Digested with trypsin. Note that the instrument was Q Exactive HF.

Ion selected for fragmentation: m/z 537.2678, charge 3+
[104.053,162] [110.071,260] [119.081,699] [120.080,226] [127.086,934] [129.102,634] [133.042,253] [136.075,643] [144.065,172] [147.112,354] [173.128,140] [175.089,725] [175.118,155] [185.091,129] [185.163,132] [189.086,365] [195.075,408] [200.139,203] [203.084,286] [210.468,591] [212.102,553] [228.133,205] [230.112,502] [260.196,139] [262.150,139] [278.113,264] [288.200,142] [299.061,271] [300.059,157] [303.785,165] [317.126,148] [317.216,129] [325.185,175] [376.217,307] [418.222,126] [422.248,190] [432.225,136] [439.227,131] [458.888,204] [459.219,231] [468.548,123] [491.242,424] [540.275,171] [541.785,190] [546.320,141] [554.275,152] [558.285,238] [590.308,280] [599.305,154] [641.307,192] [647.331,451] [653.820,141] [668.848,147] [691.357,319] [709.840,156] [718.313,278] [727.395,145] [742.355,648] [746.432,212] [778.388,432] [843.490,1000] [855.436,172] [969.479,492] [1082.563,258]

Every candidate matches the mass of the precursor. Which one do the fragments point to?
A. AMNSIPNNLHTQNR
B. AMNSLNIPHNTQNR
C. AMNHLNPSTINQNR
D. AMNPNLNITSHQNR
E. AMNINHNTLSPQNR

Selected: D, AMNPNLNITSHQNR. Compare the matched b and y ions: 4 for A, 4 for B, 5 for C, 11 for D and 4 for E.

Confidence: 99%
Identified fragments: 104.053 [immonium M], 110.071 [immonium H], 175.089 [a2], 175.118 [y1], 203.084 [b2], 317.126 [b3], 325.185 [int(PNL)], 439.227 [int(NPNL)], 541.785 [y9++], 554.275 [y4], 641.307 [b6], 647.331 [y11++], 742.355 [y6], 855.436 [y7], 969.479 [b9], 1082.563 [y9]